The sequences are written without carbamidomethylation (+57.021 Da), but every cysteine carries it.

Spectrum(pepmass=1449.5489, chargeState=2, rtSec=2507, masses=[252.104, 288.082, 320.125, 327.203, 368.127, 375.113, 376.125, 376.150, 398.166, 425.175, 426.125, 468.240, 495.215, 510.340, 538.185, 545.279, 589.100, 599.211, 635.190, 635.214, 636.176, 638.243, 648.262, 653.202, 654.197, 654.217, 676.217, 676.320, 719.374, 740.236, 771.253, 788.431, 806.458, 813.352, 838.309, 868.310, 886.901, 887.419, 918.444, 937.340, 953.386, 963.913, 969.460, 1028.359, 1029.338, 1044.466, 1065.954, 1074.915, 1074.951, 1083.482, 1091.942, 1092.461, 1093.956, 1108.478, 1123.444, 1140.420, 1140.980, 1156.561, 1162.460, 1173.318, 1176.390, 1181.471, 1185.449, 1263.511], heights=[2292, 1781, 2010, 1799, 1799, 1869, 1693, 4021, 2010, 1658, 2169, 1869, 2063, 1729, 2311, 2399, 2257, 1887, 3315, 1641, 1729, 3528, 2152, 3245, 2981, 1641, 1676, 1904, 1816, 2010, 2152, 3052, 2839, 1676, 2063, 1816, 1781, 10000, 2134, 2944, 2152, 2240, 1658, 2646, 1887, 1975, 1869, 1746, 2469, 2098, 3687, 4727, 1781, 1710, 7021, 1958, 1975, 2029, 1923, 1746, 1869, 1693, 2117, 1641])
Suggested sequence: DGDSYDPYDFSDTEEEM(+15.99)PQVHT(+79.97)PK (90%)
Monoisotopic mass: 2897.0899 Da
Precursor mass error: -2.3 ppm
Share of listed intensity explained: 25%
Backbone bonds with an ion: 7 of 23
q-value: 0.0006
Neutral mass: 2897.083 Da
Annotated peaks:
m/z 288.082: b3
m/z 327.203: y3-H3PO4
m/z 375.113: b4
m/z 376.150: int(YDP)
m/z 425.175: y3
m/z 538.185: b5
m/z 635.190: b6-H2O
m/z 653.202: b6
m/z 788.431: y7-H3PO4
m/z 813.352: y14-H3PO4++
m/z 886.901: y15-H3PO4++
m/z 1028.359: b9
m/z 1074.915: y17++
m/z 1123.444: y18++

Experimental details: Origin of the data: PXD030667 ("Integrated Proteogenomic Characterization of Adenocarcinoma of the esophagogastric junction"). Sample species: Homo sapiens. Proteolytic enzyme: trypsin. Spectra were acquired on autoflex.